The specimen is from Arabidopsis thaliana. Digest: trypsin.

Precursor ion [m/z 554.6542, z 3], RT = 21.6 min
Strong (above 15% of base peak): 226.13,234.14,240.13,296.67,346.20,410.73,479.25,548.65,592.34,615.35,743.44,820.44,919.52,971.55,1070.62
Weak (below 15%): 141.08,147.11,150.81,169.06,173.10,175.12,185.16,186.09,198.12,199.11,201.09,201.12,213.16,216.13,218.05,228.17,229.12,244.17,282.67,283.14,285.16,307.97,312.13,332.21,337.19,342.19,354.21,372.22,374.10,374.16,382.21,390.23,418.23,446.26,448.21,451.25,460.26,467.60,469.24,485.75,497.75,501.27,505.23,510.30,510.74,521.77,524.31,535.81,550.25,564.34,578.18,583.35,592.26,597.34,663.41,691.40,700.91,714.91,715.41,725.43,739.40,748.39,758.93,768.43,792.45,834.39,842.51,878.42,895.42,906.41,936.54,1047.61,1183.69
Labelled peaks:
147.11 → y1 +K
234.14 → y2 +S
390.23 → y4 +GV
615.35 → y6 +PQ
743.44 → y7 +K
372.22 → y7++
842.51 → y8 +V
971.55 → y9 +E
1070.62 → y10 +V
535.81 → y10++
342.19 → b3 +RGQ
479.25 → b4 +H
240.13 → b4++
296.67 → b5++ +I
691.40 → b6 +V
346.20 → b6++
820.44 → b7 +E
410.73 → b7++
919.52 → b8 +V
460.26 → b8++
1047.61 → b9 +K
524.31 → b9++
714.91 → b13++
216.13 → y2-H2O
501.27 → y5-NH3
597.34 → y6-H2O
725.43 → y7-H2O
583.35 → y11-H2O++
451.25 → b8-H2O++
792.45 → a7
548.65 → p-H2O+++
185.16 → internal IV-CO
186.09 → internal GQ
201.12 → internal VE-CO
213.16 → internal IV
228.17 → internal VK
229.12 → internal VE
283.14 → internal PQG
285.16 → internal QGV
354.21 → internal KPQ
382.21 → internal PQGV
469.24 → internal PQGVS
715.41 → b13++ 13C
Peptide matches: {"RGQHIVEVKPQGVSK": "99%"}
Mods: none | Formula: C72H124N24O21 | Bonds covered: 10 of 14 | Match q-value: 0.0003 | Neutral mass: 1660.941 Da | Stretches of unproven order: R1-Q3, P10-Q11, G12-V13